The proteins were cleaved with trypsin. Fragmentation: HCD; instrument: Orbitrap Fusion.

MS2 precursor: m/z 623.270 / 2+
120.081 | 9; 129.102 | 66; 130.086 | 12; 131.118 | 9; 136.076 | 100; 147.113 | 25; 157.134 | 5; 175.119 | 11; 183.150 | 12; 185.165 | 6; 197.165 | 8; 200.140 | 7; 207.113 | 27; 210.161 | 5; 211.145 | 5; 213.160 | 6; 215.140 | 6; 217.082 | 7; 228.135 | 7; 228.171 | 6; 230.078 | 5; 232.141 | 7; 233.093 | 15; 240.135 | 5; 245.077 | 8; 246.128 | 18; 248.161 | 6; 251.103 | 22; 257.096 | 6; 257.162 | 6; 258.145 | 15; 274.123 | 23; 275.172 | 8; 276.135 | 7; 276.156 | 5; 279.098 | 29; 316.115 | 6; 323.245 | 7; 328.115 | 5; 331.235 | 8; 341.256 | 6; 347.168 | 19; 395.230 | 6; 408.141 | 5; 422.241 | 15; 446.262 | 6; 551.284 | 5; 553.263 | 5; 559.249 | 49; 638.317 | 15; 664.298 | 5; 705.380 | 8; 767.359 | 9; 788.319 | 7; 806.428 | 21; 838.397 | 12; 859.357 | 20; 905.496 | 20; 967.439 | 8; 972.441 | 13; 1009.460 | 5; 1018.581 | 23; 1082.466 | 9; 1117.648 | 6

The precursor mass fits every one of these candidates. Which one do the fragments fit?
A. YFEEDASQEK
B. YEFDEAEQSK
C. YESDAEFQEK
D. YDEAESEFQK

D, which is YDEAESEFQK.

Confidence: near certain
Assigned peaks: 120.081 immonium F | 129.102 y1-H2O | 130.086 y1-NH3 | 136.076 immonium Y | 147.113 y1 | 251.103 a2 | 257.162 y2-H2O | 258.145 y2-NH3 | 275.172 y2 | 279.098 b2 | 316.115 internal-DEA | 408.141 b3 | 422.241 y3 | 551.284 y4 | 638.317 y5 | 767.359 y6 | 838.397 y7 | 967.439 y8 | 1082.466 y9
Probable second peptide in the scan: KVIVTSTADAIK [z=2] - 228.171 b2 | 331.235 y3 | 341.256 b3 | 446.262 y4 | 705.380 y7 | 806.428 y8 | 905.496 y9 | 1018.581 y10 | 1117.648 y11